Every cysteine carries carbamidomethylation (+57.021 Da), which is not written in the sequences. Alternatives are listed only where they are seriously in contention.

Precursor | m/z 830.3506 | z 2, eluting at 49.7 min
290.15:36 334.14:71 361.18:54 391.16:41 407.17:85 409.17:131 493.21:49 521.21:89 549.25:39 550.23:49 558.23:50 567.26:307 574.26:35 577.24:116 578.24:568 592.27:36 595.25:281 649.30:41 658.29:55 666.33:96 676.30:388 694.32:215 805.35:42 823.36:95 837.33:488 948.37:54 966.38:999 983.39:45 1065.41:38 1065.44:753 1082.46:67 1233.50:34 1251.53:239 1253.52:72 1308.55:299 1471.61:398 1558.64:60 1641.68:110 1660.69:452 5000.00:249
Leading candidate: TSYGWVECVGCADR 99%
Monoisotopic mass: 1658.6817 Da; Error: +3.0 ppm; Backbone bonds with an ion: 12 of 13
Annotation: y_2 (290.15), y_3 (361.18), y_4 (521.21), y_5 (578.24), y_7 (837.33), y_8 (966.38), y_9 (1065.44), y_10 (1251.53), y_11 (1308.55), y_12 (1471.61), y_13 (1558.64), b_4 (409.17), b_5 (595.25), b_6 (694.32), b_7 (823.36), b_8 (983.39), b_9 (1082.46), y_8-H2O (948.37), b_3-H2O (334.14), b_4-H2O (391.16), b_5-H2O (577.24), b_6-H2O (676.30), b_7-H2O (805.35), a_5 (567.26), a_6 (666.33), int. YGW (407.17)

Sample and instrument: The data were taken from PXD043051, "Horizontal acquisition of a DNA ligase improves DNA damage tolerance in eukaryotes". Species: Adineta vaga. Recorded for this sample: material: whole animal soluble protein extract. The digest was prepared with trypsin. What were the spectra measured on? timsTOF Pro.